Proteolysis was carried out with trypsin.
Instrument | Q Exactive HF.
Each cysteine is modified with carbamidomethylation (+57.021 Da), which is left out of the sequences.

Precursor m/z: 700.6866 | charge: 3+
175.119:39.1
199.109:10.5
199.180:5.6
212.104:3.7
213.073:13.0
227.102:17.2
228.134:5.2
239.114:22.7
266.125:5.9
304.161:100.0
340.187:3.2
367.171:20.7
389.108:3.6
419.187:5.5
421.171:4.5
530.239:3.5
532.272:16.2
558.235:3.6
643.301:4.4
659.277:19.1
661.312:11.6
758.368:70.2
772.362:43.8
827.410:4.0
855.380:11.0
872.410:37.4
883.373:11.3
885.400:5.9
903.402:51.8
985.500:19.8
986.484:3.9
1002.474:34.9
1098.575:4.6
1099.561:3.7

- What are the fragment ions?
  175.119 = y1 | 199.109 = int(PE-CO) | 212.104 = int(NP) | 227.102 = int(PE) | 228.134 = int(LN) | 239.114 = b2 | 266.125 = int(HQ) | 304.161 = y2 | 340.187 = int(PEI) | 367.171 = b3 | 419.187 = y3 | 421.171 = int(QYE) | 530.239 = b4 | 532.272 = y4 | 643.301 = y5-H2O | 659.277 = b5 | 661.312 = y5 | 758.368 = y6 | 772.362 = b6 | 855.380 = y7-NH3 | 872.410 = y7 | 903.402 = b7 | 985.500 = y8 | 1002.474 = b8 | 1098.575 = y9

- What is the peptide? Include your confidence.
  THQYELMVILNPEIDER
Probability: 99%

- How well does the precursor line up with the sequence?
  Referenced to the computed m/z of 700.6859, the error is +1.1 ppm.

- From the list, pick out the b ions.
  b2, b3, b4, b5, b6, b7 and b8.

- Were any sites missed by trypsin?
  The peptide contains none.

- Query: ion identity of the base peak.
  What appears at m/z 304.161 is y2, namely the last 2 residues (ER), charge 1+.